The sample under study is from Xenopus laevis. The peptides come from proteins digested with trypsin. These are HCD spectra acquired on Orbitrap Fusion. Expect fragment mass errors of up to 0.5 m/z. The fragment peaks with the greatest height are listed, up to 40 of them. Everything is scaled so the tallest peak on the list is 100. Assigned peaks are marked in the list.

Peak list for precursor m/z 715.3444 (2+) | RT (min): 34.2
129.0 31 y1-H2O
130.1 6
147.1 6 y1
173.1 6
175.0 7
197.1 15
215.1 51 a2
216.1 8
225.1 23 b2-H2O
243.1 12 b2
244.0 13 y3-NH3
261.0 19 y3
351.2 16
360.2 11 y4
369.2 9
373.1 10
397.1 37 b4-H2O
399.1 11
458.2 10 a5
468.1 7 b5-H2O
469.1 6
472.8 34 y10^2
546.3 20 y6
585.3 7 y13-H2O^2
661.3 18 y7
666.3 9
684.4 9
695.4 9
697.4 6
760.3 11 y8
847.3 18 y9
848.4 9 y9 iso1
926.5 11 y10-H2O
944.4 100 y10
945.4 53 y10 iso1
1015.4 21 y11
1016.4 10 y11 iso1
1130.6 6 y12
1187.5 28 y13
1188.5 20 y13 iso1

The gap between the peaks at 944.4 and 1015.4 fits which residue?
Delta = 71.0; match: alanine (A) (residue mass 71.0).

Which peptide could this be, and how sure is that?
ELGDAPSVDGEVGGK, 99%

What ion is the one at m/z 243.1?
At m/z 243.1 the ion is b2, which denotes the first 2 residues (EL), charge 1+.

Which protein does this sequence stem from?
GCF C-terminal domain-containing protein (paxbp1.S, A0A974HVA7), residues 202 to 216.

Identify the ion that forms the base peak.
m/z 944.4 is assigned as y10, that is, the last 10 residues (PSVDGEVGGK), charge 1+.